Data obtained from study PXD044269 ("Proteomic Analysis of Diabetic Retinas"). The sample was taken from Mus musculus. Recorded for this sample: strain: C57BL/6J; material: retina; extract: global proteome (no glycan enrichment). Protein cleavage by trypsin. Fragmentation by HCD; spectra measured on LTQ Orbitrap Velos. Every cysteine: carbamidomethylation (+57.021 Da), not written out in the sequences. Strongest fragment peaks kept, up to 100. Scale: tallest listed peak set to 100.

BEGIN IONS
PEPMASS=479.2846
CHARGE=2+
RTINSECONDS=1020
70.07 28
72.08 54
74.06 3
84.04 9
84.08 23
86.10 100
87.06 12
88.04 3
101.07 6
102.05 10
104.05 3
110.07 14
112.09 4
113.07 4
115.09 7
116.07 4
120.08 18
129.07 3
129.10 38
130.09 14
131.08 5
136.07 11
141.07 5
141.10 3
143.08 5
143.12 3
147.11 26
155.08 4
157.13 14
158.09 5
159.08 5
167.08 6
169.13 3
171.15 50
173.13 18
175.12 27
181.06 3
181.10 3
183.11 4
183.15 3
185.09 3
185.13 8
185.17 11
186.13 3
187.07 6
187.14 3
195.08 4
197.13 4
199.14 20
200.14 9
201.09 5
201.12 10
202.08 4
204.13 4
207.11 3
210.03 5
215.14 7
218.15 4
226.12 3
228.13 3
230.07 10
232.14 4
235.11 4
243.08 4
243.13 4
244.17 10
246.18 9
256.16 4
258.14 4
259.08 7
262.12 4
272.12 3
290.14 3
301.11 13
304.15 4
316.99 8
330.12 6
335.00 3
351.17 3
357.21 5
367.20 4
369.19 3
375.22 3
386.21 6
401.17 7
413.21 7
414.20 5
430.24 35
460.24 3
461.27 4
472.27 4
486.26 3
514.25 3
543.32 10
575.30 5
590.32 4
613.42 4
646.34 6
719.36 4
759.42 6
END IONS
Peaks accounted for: 147.11 y1+, 246.18 y2+, 375.22 y3+, 575.30 y5+, 646.34 y6+, 759.42 y7+, 199.14 b2+, 129.10 y1-H2O+, 130.09 y1-NH3+, 357.21 y3-H2O+, 171.15 a2+, 256.16 internal LAA, 272.12 internal AAE, 401.17 internal AAEE, 72.08 immonium V, 84.04 immonium E-H2O, 84.08 immonium K-NH3, 86.10 immonium L/I, 102.05 immonium E
Leading candidate: VVLAAEEVK
Est. probability: 0.99
Theoretical neutral mass: 956.5542 Da
Matched intensity: 43%
Backbone bonds with an ion: 6 of 8
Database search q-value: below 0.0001
Protein: Transport and Golgi organization protein 1 homolog (Mia3, Q8BI84)
Location: 1586-1594
Observed mass: 956.555 Da
Order taken from the database: A5-E6